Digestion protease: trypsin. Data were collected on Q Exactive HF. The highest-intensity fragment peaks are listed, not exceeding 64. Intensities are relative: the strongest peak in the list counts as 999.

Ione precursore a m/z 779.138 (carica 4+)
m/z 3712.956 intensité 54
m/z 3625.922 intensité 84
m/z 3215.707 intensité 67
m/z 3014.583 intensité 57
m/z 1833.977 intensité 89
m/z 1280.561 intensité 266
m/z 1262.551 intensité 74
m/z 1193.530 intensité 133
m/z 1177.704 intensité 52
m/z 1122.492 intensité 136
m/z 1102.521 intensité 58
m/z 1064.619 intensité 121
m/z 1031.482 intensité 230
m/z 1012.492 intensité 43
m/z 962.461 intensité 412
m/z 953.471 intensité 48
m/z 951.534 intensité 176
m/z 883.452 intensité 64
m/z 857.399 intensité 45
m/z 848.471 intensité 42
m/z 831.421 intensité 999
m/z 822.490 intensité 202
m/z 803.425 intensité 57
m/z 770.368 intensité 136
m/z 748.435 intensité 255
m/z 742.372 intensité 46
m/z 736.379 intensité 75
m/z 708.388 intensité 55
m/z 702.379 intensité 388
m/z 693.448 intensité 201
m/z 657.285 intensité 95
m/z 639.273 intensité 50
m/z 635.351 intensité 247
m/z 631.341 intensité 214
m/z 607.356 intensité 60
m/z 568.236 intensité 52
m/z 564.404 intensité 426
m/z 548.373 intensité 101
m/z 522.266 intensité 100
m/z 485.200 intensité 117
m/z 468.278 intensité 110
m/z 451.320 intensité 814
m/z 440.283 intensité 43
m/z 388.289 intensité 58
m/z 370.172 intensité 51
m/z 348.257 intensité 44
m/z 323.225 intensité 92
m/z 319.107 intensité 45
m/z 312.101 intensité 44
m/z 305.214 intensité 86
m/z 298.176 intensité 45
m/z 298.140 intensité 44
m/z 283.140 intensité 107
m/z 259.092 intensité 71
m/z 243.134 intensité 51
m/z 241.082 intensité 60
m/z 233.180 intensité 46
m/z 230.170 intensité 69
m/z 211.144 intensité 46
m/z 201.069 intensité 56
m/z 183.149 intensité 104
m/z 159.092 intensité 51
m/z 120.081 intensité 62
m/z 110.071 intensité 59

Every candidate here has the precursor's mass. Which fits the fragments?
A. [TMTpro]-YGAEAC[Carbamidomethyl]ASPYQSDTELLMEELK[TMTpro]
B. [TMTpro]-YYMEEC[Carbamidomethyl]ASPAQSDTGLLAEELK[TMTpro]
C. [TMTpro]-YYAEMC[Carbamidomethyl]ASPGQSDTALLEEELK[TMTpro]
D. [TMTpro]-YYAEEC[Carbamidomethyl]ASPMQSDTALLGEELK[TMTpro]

C - [TMTpro]-YYAEMC[Carbamidomethyl]ASPGQSDTALLEEELK[TMTpro]. Matched b and y ions per candidate: 5 for A, 6 for B, 16 for C and 8 for D.

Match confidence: secure, 99%
Assignments:
831.421	b4
451.320	y1
564.404	y2
962.461	b5
702.379	b3
1280.561	b8
631.341	b2
822.490	y4
693.448	y3
951.534	y5
1122.492	b6
1193.530	b7
1064.619	y6
485.200	int PGQSD
468.278	b1
283.140	int PGQ
1833.977	y14
305.214	intact tag
1262.551	b8-H2O
259.092	int EE
241.082	int EE-H2O
803.425	a4
1177.704	y7
243.134	int LE
370.172	int SPGQ
319.107	int C[Carbamidomethyl]AS
440.283	a1